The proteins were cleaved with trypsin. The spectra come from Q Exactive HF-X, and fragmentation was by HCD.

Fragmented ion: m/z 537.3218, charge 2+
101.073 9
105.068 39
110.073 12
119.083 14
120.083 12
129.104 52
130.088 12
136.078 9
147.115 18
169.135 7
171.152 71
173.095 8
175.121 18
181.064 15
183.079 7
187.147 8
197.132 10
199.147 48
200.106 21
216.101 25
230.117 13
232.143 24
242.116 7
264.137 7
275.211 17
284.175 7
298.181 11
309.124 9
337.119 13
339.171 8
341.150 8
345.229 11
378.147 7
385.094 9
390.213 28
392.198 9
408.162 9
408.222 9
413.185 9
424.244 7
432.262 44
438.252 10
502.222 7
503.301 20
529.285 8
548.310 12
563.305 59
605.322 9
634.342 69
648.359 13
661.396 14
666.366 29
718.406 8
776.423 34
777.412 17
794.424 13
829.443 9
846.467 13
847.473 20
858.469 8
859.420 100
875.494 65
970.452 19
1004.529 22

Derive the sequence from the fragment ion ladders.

For the precursor at m/z 537.3218 in charge state 2+, the neutral mass is 1072.629 Da.

Starting from water plus a proton (19.018), the y series reads from the C-terminus:
y1 147.115: +128.097 = K
y2 275.211: +128.096 = K
y 548.310: +273.099 = a gap consistent with C(+57.02) + L/I, or S + W
y 661.396: +113.086 = L/I
y 776.423: +115.027 = D
y 875.494: +99.071 = V
From the last y ion to the whole peptide (MH+): 198.14 = maybe V + V

That gives [gap 198.14]VDL[gap 273.099]KK; these steps do not settle the rest. L = Leu or Ile.

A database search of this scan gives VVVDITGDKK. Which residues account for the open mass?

Gap 198.14 -> VV (198.137)
Gap 273.099 -> TGD (273.096)
Peptide mass: 1072.613 Da (calculated).

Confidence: confident
Identified fragments: a2 = 171.152 | y8 = 875.494 | y1-H2O = 129.104 | b2 = 199.147 | y7 = 776.423 | y1 = 147.115 | y2 = 275.211 | y6 = 661.396 | y5 = 548.310 | y1-NH3 = 130.088 | y8++ = 438.252 | y8-NH3 = 858.469